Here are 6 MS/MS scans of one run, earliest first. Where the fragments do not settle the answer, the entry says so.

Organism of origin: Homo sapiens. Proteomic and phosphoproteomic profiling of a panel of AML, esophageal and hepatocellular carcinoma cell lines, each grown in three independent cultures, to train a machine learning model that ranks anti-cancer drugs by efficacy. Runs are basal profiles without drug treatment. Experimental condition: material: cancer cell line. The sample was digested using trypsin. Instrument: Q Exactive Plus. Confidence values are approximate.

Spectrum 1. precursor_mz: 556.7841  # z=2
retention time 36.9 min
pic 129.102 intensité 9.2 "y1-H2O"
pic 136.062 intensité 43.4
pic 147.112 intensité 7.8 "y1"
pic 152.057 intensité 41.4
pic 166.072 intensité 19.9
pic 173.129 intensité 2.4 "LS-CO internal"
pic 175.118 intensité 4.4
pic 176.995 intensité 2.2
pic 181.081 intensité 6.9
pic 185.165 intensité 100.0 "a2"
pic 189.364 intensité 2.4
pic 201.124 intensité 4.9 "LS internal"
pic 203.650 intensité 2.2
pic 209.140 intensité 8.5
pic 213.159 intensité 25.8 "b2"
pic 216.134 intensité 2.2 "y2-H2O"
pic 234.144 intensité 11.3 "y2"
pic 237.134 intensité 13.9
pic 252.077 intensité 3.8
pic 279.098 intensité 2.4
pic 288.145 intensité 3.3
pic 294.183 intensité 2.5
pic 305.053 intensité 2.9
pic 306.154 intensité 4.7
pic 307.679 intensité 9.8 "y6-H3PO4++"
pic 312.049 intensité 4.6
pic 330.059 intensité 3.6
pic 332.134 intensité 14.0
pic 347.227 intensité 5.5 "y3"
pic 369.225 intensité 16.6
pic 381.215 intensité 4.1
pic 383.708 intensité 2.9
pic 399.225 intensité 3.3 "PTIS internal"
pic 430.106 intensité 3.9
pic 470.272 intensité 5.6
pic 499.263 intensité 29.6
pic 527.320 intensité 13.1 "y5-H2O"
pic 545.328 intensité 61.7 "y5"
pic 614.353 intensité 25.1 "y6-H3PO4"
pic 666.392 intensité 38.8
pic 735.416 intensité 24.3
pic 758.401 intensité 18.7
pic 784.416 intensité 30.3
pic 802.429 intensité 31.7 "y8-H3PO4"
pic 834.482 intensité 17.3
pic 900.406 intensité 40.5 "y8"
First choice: VLSTS[Phospho]PTISK
ID confidence: 0.95
Alternative assignments: none found
Molecular formula: C45H82N11O19P
Cleavages seen: 5 of 9

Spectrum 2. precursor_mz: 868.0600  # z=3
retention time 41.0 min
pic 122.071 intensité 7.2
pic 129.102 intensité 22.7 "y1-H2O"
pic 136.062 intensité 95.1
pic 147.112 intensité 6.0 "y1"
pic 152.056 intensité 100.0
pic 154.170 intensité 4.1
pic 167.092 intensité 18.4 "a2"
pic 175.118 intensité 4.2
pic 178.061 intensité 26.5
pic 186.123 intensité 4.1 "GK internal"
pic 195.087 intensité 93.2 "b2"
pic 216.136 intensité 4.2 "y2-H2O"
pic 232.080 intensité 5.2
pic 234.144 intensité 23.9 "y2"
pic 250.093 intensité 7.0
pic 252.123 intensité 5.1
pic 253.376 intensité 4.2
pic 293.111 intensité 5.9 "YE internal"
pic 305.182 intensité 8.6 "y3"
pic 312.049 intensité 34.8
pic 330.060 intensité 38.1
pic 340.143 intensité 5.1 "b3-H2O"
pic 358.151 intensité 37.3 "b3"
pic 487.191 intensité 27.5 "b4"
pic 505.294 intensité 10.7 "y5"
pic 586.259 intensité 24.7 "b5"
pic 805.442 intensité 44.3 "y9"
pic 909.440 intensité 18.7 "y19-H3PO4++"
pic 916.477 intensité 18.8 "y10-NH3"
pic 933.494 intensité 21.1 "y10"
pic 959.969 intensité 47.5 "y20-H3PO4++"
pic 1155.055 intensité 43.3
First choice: GHYEVTGS[Phospho]DDETGKLQGSGVSLASK
ID confidence: 0.60
Alternative assignments: GHYEVTGSDDET[Phospho]GKLQGSGVSLASK (prob. 0.25)

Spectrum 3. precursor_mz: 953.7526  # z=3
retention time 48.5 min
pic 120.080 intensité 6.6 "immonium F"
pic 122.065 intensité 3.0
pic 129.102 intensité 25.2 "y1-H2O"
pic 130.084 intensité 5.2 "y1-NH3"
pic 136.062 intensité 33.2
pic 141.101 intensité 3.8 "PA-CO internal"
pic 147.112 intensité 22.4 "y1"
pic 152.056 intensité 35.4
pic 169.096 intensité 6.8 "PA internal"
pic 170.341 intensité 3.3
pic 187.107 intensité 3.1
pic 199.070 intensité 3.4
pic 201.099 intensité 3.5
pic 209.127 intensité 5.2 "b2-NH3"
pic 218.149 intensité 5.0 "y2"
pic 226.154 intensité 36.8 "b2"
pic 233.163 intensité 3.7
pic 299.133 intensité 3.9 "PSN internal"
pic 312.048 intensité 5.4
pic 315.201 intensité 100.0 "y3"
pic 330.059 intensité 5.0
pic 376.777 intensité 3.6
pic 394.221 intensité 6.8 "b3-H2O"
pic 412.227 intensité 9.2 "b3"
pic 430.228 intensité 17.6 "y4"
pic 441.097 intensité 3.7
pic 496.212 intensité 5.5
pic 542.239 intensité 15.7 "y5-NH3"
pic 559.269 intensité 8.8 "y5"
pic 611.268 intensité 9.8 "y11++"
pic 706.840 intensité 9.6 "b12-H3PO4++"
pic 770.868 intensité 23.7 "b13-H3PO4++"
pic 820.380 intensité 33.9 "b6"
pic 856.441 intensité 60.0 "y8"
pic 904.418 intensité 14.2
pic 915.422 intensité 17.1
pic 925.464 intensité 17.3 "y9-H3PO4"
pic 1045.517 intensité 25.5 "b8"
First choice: KPWTC[Carbamidomethyl]FPKPSNS[Phospho]QPTS[Phospho]PSLEDPAK
ID confidence: 0.55
Alternative assignments: KPWTC[Carbamidomethyl]FPKPS[Phospho]NSQPTS[Phospho]PSLEDPAK (prob. 0.40)

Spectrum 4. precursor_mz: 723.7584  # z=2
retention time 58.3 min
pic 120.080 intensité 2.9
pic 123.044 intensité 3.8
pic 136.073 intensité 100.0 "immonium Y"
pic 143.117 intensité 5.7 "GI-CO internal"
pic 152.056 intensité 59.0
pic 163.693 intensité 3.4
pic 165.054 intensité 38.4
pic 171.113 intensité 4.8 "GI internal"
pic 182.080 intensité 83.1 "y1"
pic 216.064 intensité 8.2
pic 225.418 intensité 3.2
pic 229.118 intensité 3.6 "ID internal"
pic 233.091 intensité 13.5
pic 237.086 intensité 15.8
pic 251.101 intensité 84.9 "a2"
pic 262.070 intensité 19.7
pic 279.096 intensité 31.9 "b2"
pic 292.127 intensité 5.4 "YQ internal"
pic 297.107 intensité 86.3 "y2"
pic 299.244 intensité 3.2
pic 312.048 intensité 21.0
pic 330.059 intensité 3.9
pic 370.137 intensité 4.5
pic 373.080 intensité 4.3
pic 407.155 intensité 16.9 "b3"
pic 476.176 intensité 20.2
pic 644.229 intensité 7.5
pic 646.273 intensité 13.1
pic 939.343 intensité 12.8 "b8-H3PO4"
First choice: DYQYS[Phospho]DQGIDY
ID confidence: 0.95
Alternative assignments: none found
Molecular formula: C60H80N13O27P
Cleavages seen: 4 of 10

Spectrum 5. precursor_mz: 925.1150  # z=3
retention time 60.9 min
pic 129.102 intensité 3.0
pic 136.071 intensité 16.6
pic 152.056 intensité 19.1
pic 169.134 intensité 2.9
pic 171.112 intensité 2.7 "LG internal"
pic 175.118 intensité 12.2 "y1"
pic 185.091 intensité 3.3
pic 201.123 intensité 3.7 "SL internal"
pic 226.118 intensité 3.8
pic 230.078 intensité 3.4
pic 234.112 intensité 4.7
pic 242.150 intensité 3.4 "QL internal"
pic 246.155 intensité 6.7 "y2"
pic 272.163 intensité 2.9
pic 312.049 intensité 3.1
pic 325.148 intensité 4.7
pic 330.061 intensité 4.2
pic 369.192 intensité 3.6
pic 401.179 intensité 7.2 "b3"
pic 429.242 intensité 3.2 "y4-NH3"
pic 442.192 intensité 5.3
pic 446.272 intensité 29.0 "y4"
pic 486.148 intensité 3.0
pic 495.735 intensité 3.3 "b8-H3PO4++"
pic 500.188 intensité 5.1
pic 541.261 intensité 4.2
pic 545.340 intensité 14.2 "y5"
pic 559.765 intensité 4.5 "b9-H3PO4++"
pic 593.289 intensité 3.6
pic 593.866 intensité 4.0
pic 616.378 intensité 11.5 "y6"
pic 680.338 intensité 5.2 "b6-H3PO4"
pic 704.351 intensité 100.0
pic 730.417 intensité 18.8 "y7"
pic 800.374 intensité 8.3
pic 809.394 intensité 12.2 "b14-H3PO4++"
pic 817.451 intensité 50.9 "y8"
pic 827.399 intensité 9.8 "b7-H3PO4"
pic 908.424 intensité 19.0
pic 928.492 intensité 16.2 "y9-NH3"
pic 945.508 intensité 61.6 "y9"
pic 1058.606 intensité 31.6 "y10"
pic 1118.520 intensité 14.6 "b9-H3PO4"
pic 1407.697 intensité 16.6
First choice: EDRPIS[Phospho]FYQLGSNQLQSNAVSLAR
ID confidence: 0.98
Alternative assignments: none found
Molecular formula: C116H186N35O42P
Cleavages seen: 10 of 23
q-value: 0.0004

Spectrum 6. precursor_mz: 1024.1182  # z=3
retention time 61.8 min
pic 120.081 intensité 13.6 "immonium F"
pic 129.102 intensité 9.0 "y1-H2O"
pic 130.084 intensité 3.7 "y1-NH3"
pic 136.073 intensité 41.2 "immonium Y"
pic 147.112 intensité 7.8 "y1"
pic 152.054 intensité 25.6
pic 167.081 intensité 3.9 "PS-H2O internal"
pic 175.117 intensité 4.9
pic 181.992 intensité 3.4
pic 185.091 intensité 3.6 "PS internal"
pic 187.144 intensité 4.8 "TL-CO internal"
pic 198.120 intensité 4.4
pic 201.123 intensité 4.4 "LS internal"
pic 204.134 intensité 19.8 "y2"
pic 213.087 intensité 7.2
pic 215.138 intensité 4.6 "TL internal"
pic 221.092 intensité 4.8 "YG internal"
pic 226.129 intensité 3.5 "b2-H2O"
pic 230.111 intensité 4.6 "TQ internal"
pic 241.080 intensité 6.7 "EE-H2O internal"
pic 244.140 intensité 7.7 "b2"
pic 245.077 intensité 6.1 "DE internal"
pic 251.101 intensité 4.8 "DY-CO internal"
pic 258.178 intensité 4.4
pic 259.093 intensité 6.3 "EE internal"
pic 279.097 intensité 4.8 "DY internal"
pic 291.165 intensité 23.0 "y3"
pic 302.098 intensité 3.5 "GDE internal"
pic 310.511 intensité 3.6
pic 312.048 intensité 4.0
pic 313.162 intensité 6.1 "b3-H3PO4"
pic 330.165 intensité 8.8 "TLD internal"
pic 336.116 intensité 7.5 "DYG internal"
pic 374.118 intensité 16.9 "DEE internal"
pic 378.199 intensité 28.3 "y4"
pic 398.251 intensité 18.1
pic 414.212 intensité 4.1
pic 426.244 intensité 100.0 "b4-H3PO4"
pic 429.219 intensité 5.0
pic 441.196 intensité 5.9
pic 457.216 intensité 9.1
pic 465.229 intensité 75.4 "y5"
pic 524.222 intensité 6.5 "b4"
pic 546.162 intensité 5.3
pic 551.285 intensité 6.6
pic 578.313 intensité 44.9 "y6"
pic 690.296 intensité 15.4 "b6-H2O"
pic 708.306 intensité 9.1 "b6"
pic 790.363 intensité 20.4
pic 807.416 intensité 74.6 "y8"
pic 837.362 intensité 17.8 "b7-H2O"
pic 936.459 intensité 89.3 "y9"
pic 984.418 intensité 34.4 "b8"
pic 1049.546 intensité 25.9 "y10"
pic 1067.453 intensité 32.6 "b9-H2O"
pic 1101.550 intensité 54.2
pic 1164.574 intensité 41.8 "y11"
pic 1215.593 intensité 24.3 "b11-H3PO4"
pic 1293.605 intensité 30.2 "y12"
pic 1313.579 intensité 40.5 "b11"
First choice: RSS[Phospho]LPSFETLDYGDEEDIETQLSSSGK
ID confidence: 0.75
Alternative assignments: RS[Phospho]SLPSFETLDYGDEEDIETQLSSSGK (prob. 0.20)